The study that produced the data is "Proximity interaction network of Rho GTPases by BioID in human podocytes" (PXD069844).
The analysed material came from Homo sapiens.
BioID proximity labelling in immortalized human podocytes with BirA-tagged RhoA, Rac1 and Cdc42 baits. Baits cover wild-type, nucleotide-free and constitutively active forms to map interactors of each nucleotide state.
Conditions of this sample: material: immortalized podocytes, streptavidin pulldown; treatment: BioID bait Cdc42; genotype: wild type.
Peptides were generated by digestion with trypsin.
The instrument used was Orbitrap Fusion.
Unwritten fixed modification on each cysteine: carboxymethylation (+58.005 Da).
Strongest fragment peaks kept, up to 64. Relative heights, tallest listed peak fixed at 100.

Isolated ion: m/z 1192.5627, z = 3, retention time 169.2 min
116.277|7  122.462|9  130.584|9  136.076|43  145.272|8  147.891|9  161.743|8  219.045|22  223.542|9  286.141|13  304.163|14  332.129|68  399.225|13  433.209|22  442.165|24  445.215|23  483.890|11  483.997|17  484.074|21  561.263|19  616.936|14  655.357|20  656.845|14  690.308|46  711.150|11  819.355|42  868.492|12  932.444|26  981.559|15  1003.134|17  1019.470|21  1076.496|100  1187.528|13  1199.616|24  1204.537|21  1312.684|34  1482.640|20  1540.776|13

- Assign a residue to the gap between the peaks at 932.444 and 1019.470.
  The interval measures 87.026 and matches serine (S), residue mass 87.032.

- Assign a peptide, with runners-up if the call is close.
  CGILPISQESLLLGDVAYYDYQGSLEEQEER
Confidence: firm

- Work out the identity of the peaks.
  1076.496 [y9] | 332.129 [b3] | 690.308 [y5] | 136.076 [imm. Y] | 819.355 [y6] | 1312.684 [b12] | 932.444 [y7] | 1199.616 [b11] | 442.165 [int(YYD)] | 445.215 [b4] | 433.209 [y3] | 219.045 [b2] | 1019.470 [y8] | 1204.537 [y10] | 1482.640 [y12] | 655.357 [b6] | 561.263 [y4] | 304.163 [y2] | 286.141 [int(LGD)] | 399.225 [int(LLGD)] | 1187.528 [y10-NH3]

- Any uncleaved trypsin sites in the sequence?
  No missed cleavages.

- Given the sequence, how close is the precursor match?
  The theoretical m/z is 1192.5627, which gives an error of 0.0 ppm.